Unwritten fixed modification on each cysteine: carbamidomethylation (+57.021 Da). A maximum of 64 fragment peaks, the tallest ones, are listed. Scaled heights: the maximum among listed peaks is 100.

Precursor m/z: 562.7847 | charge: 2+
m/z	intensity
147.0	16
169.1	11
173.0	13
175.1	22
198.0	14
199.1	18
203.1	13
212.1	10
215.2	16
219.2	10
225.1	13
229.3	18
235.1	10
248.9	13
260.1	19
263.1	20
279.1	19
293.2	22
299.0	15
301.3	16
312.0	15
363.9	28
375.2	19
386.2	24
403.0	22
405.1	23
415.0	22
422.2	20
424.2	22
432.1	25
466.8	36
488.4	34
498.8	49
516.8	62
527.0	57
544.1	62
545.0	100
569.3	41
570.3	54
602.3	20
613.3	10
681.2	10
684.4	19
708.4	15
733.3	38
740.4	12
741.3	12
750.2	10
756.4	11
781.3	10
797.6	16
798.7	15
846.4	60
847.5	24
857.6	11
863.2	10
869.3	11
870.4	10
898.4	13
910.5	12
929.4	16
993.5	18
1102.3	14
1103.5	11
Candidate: M[+15.9949]MLMNLISR
Confidence: toss-up, 50%
Other contenders: MM[+15.9949]LMNLISR (toss-up, 45%)
Too few site-determining ions to place the modification firmly.
From protein: Protein SDA1 homolog (SDAD1, Q9NVU7)
Residues: 315-323
Taxon: Homo sapiens
Measured neutral mass: 1123.555 Da
Peak identities, taking the likeliest candidate: 846.4: y7, 733.3: y6, 488.4: y4, 847.5: y7 iso1, 175.1: y1, 602.3: y5, 279.1: b2, 375.2: y3, 750.2: b6, 863.2: b7

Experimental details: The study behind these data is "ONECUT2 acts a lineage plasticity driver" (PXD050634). organism=Homo sapiens. Experimental condition: treatment: Myc-Trap pull-down (bait ONECUT2-myc); extract: Myc-Trap immunoprecipitate, in-gel tryptic digest. Enzyme used for proteolysis: trypsin. Measurements were performed with Orbitrap Fusion Lumos as the instrument. Fragment m/z values are accurate only to about 0.5.